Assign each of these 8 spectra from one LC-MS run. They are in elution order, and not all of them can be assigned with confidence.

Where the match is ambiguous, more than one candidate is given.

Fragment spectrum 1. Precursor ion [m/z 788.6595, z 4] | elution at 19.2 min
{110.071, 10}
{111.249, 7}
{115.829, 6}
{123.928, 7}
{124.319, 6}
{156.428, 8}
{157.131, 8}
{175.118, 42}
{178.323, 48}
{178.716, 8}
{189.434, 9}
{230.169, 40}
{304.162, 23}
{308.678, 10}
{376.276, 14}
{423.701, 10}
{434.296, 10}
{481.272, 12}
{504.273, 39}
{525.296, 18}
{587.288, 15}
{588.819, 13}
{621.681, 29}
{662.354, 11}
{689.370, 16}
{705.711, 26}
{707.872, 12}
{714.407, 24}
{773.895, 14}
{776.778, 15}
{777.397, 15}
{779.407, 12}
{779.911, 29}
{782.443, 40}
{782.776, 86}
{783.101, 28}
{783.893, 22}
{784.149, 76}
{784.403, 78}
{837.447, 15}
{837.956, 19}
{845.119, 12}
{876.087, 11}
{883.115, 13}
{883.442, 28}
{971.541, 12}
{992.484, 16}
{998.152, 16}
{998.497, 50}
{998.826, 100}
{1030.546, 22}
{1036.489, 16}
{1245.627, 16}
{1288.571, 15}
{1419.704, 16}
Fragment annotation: [(110.071, "H immonium"), (175.118, "y1"), (230.169, "whole tag"), (304.162, "y2"), (504.273, "y4"), (525.296, "b3"), (587.288, "b9^2+"), (588.819, "y8^2+"), (621.681, "y12^3+"), (662.354, "b4"), (705.711, "y14^3+"), (783.893, "precursor-H2O^4+"), (784.149, "precursor-NH3^4+"), (784.403, "precursor-NH3^4+ isotope"), (883.115, "b18^3+"), (883.442, "b18^3+ isotope"), (1036.489, "b8"), (1288.571, "b10")]
Proposed peptide: [TMT6plex]-GHTHSSAEHDK[TMT6plex]NQSAK[TMT6plex]EDVTER picked at isotope +1 (confidence 0.90)
Monoisotopic mass: 3149.6059 Da
From protein: Sex comb on midleg-like protein 2 (SCML2, Q9UQR0)
Position in protein: 472-493

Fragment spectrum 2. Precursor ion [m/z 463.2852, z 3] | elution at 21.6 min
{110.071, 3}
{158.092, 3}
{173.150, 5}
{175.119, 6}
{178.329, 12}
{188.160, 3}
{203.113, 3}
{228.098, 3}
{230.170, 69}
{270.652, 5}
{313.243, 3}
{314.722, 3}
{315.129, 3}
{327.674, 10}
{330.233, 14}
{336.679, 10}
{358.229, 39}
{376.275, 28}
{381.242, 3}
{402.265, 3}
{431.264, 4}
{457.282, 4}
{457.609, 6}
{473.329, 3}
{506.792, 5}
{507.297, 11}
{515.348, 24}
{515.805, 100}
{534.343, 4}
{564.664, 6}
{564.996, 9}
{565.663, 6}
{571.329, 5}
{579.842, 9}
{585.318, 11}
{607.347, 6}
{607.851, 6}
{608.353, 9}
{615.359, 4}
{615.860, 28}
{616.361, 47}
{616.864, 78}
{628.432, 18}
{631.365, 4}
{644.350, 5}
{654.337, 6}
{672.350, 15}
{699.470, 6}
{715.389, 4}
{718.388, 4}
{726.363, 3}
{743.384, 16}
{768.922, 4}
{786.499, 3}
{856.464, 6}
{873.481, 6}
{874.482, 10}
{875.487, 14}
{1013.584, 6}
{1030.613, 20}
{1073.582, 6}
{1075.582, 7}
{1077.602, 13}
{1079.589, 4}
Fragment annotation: [(228.098, "internal-P[Oxidation]N"), (230.170, "whole tag"), (314.722, "y3-NH3^2+"), (315.129, "internal-P[Oxidation]NS"), (330.233, "a1"), (358.229, "b1"), (376.275, "y1"), (402.265, "y5^2+"), (457.282, "precursor-H2O^3+"), (457.609, "precursor-NH3^3+"), (506.792, "b7^2+"), (507.297, "y7-NH3^2+"), (515.348, "y2-NH3"), (515.805, "y7^2+"), (585.318, "b3"), (628.432, "y3-NH3"), (644.350, "a4"), (654.337, "b4-H2O"), (672.350, "b4"), (699.470, "y4-NH3"), (715.389, "a5"), (726.363, "b5-NH3"), (743.384, "b5"), (786.499, "y5-NH3"), (856.464, "b6"), (1013.584, "y7-NH3"), (1030.613, "y7")]
Proposed peptide: [TMT6plex]-QP[Oxidation]NSAIRK[TMT6plex] (confidence 0.75); anything else (confidence 0.25)

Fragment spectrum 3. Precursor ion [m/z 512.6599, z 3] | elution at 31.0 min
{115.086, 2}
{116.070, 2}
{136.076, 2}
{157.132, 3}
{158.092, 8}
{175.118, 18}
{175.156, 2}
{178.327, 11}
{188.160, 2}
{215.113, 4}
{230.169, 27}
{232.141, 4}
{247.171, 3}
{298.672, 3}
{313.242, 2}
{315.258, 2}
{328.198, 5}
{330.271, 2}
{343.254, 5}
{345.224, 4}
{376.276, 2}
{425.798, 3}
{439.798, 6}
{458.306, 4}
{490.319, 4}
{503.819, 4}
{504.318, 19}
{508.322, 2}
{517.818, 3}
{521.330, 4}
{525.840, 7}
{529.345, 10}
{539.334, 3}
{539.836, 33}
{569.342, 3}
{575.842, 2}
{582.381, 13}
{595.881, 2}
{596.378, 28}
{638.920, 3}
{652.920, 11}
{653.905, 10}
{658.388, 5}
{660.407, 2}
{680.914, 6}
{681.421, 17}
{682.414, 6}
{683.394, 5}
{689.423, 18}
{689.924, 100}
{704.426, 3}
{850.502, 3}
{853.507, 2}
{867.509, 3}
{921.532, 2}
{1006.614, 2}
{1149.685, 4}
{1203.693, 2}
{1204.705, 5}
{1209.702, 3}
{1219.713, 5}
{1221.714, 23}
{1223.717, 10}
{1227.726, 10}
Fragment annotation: [(136.076, "Y immonium"), (158.092, "y1-NH3"), (175.118, "y1"), (215.113, "y2-NH3"), (230.169, "whole tag"), (232.141, "y2"), (328.198, "y3-NH3"), (330.271, "a1"), (345.224, "y3"), (439.798, "b3^2+"), (458.306, "y4"), (504.318, "b4^2+"), (508.322, "y7^2+"), (521.330, "b2"), (529.345, "y5"), (539.836, "b5^2+"), (596.378, "b6^2+"), (652.920, "b7^2+"), (658.388, "y6"), (681.421, "b8^2+")]
Proposed peptide: [TMT6plex]-KYK[TMT6plex]EALLGR (confidence 0.70); K[TMT6plex]YK[TMT6plex]EALLGR (confidence 0.30)
These differ only in where the modification sits.
From protein: Rho GDP-dissociation inhibitor 1 (ARHGDIA, P52565)
Position in protein: 50-58

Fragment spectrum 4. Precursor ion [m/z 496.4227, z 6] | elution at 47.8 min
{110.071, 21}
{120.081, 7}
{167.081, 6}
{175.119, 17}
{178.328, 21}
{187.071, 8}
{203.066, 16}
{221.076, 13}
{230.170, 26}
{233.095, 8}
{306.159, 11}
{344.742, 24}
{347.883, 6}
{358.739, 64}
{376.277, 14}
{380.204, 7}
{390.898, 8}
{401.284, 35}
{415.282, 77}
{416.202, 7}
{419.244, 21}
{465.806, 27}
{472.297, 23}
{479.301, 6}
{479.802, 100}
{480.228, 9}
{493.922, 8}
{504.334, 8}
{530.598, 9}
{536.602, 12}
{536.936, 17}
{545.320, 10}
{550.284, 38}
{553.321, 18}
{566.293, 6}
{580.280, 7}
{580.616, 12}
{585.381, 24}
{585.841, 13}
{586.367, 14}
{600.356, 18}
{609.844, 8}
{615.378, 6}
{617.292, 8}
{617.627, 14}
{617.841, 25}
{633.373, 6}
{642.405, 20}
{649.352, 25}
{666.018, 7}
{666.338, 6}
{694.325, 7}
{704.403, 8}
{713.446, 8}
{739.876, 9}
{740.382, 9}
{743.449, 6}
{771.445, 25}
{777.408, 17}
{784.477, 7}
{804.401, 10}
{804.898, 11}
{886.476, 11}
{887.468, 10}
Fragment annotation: [(110.071, "H immonium"), (175.119, "y1"), (230.170, "whole tag"), (306.159, "y2"), (358.739, "b2^2+"), (415.282, "b3^2+"), (419.244, "y3"), (479.802, "b4^2+"), (536.602, "y13^3+"), (536.936, "y13^3+ isotope"), (550.284, "y4"), (553.321, "b5^2+"), (580.280, "y14^3+"), (580.616, "y14^3+ isotope"), (617.841, "b6^2+"), (649.352, "y5"), (739.876, "y12^2+"), (740.382, "y12^2+ isotope"), (777.408, "y6"), (804.401, "y13^2+"), (804.898, "y13^2+ isotope")]
Proposed peptide: [TMT6plex]-EK[TMT6plex]LEM[Oxidation]EMEAARHEHQVMLMR picked at isotope +1 (confidence 0.50); [TMT6plex]-EK[TMT6plex]LEMEM[Oxidation]EAARHEHQVMLMR picked at isotope +1 (confidence 0.45)
These differ only in where the modification sits.
From protein: Non-POU domain-containing octamer-binding protein (NONO, Q15233)
Position in protein: 294-313

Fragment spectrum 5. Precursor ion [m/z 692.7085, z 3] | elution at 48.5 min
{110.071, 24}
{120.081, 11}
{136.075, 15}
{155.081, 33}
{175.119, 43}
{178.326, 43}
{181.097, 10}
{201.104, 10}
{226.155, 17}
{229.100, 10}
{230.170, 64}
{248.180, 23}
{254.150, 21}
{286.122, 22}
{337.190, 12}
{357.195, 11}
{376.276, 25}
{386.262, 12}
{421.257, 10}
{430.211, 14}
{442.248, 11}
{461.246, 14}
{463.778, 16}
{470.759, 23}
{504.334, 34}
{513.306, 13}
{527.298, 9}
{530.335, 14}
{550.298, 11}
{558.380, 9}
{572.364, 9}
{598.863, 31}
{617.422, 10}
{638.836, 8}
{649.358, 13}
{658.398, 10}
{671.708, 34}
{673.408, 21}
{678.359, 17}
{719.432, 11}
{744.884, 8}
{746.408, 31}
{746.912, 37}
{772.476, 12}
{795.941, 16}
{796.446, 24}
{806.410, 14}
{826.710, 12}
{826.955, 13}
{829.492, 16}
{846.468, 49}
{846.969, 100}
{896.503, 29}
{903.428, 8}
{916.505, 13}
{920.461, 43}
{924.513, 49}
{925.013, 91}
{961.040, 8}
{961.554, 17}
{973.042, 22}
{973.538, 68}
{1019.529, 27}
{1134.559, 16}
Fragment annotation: [(120.081, "F immonium"), (175.119, "y1"), (201.104, "a2"), (229.100, "b2"), (230.170, "whole tag"), (254.150, "internal-PGV"), (286.122, "b3"), (421.257, "y3"), (550.298, "y4"), (558.380, "internal-TVK[TMT6plex]"), (572.364, "internal-VK[TMT6plex]D"), (673.408, "internal-TVK[TMT6plex]D"), (678.359, "y5"), (746.408, "y10^2+"), (746.912, "y10^2+ isotope"), (795.941, "y11^2+"), (796.446, "y11^2+ isotope"), (806.410, "y6"), (846.468, "y12^2+"), (903.428, "y7-NH3"), (920.461, "y7"), (924.513, "y14^2+"), (925.013, "y14^2+ isotope"), (973.042, "y15^2+"), (1019.529, "y8"), (1134.559, "y9")]
Proposed peptide: MPGVTVK[TMT6plex]DVNQQEFVR (confidence 0.99)
Monoisotopic mass: 2075.1036 Da
Precursor mass error: +0.0 ppm
From protein: Small ribosomal subunit protein eS19 (RPS19, P39019)
Position in protein: 1-16

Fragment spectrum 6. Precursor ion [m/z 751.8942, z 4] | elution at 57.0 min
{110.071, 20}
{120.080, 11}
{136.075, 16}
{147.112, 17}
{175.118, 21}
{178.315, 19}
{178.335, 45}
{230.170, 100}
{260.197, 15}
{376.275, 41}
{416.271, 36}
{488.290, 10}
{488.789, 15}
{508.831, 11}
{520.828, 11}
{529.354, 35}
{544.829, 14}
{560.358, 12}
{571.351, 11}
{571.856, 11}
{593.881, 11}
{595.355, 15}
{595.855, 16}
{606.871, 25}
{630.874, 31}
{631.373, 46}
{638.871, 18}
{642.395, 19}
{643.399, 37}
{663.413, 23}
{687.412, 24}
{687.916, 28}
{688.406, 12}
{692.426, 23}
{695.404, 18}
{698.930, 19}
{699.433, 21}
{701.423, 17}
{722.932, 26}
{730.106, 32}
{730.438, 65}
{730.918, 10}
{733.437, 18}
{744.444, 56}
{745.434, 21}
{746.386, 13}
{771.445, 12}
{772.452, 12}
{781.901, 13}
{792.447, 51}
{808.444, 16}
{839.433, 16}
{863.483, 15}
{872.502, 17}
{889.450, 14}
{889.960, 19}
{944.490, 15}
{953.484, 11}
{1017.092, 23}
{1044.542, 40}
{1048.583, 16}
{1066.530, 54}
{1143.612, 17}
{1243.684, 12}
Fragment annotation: [(175.118, "y1"), (230.170, "whole tag"), (416.271, "b2"), (529.354, "b3"), (643.399, "b4"), (744.444, "b5"), (746.386, "y14^2+"), (781.901, "y15^2+"), (872.502, "b6"), (889.450, "y17^2+"), (889.960, "y17^2+ isotope"), (944.490, "y18-H2O^2+"), (953.484, "y18^2+"), (1048.583, "y9"), (1066.530, "y20^2+")]
Proposed peptide: [TMT6plex]-SVLNTQPEQTNAGEVASSLSSTEIRR picked at isotope +1 (confidence 0.90)
Monoisotopic mass: 3002.5472 Da
From protein: Histone-lysine N-methyltransferase NSD3 (NSD3, Q9BZ95)
Position in protein: 424-449

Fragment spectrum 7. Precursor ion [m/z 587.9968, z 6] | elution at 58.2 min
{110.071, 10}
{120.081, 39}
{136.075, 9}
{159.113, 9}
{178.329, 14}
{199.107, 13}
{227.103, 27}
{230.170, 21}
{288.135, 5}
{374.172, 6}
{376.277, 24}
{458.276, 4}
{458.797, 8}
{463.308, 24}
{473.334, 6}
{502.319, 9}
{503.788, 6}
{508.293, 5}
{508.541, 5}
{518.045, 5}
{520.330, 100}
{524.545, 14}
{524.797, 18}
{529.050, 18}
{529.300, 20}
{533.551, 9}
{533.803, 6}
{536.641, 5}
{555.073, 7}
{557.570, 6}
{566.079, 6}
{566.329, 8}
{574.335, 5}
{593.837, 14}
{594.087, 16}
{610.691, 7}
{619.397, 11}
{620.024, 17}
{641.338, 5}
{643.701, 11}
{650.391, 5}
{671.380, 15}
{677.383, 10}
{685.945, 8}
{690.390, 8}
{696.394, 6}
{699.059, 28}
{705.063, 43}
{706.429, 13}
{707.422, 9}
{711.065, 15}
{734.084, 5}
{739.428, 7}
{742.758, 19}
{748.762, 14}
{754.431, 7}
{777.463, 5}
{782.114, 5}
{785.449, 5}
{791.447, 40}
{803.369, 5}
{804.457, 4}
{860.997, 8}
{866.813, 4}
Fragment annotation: [(110.071, "H immonium"), (120.081, "F immonium"), (199.107, "internal-PE-CO"), (227.103, "internal-PE"), (230.170, "whole tag"), (374.172, "internal-PEF"), (376.277, "y1"), (458.797, "b4^2+"), (463.308, "y2"), (502.319, "y3-H2O"), (520.330, "y3"), (536.641, "b10^3+"), (574.335, "b11^3+"), (619.397, "y4"), (620.024, "b12^3+"), (643.701, "b13^3+"), (650.391, "b7^2+"), (677.383, "b14^3+"), (696.394, "y11^2+"), (706.429, "y5"), (707.422, "b8^2+"), (711.065, "b15^3+"), (748.762, "b16^3+"), (777.463, "y6"), (791.447, "b17^3+"), (804.457, "b10^2+"), (860.997, "b11^2+"), (866.813, "b19^3+")]
Proposed peptide: [TMT6plex]-TIK[TMT6plex]DVFHNHGIHATTIQPEFASVGSK[TMT6plex] picked at isotope +1 (confidence 0.99)
Monoisotopic mass: 3520.9399 Da
From protein: Proton-coupled zinc antiporter SLC30A1 (SLC30A1, Q9Y6M5)
Position in protein: 402-427

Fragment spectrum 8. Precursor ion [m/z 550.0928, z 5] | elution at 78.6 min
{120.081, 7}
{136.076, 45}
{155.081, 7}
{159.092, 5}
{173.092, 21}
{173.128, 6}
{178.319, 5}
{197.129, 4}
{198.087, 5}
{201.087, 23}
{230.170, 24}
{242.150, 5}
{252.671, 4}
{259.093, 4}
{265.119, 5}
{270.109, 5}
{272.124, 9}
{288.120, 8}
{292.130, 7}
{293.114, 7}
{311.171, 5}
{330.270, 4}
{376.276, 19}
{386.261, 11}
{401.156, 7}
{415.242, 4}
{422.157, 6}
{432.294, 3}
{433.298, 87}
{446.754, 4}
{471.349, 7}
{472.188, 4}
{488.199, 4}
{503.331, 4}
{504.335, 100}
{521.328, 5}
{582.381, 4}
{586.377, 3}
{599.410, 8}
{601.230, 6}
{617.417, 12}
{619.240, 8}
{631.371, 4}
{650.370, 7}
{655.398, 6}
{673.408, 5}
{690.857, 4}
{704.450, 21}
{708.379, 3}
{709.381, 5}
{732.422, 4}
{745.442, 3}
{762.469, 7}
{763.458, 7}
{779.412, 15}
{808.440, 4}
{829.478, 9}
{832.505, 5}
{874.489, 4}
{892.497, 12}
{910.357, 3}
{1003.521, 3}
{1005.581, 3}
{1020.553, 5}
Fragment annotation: [(136.076, "Y immonium"), (173.092, "a2"), (201.087, "b2"), (230.170, "whole tag"), (242.150, "internal-QI"), (252.671, "y3^2+"), (259.093, "internal-EE"), (265.119, "internal-YE-CO"), (270.109, "internal-AES-H2O"), (272.124, "b3"), (288.120, "internal-AES"), (292.130, "internal-YQ"), (293.114, "internal-YE"), (376.276, "y1"), (422.157, "internal-YEE"), (433.298, "y2"), (471.349, "internal-IK[TMT6plex]"), (488.199, "b5"), (504.335, "y3"), (521.328, "internal-K[TMT6plex]Y"), (599.410, "y4-H2O"), (601.230, "b6-H2O"), (617.417, "y4"), (619.240, "b6"), (650.370, "internal-K[TMT6plex]YE"), (690.857, "b10^2+"), (704.450, "y5"), (762.469, "internal-YQIK[TMT6plex]"), (763.458, "internal-IK[TMT6plex]YE"), (779.412, "internal-K[TMT6plex]YEE"), (832.505, "y6"), (910.357, "b8")]
Proposed peptide: AEAESMYQIK[TMT6plex]YEELQSLAGK[TMT6plex] (confidence 0.99)
Monoisotopic mass: 2745.4301 Da
Precursor mass error: -0.9 ppm
From protein: Keratin, type II cytoskeletal 8 (KRT8, P05787)
Position in protein: 276-295

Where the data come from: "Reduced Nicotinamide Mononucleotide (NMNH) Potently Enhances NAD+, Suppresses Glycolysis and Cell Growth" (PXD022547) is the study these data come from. Source organism: Homo sapiens. The study tests whether reduced nicotinamide mononucleotide (NMNH) raises NAD+ and NADH more strongly than NMN and how it affects glycolysis, the TCA cycle and cell growth. Proteomics of human cultured cells treated with NMNH or control used TMT sixplex labelling, so each run holds a mix of conditions, apparently split into HPLC fractions. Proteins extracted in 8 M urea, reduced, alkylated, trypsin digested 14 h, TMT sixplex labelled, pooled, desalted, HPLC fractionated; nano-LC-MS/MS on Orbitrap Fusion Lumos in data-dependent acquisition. The sample: material: cultured cells. The proteins had been digested by trypsin. MS instrument: Orbitrap Fusion Lumos | fragmentation: HCD.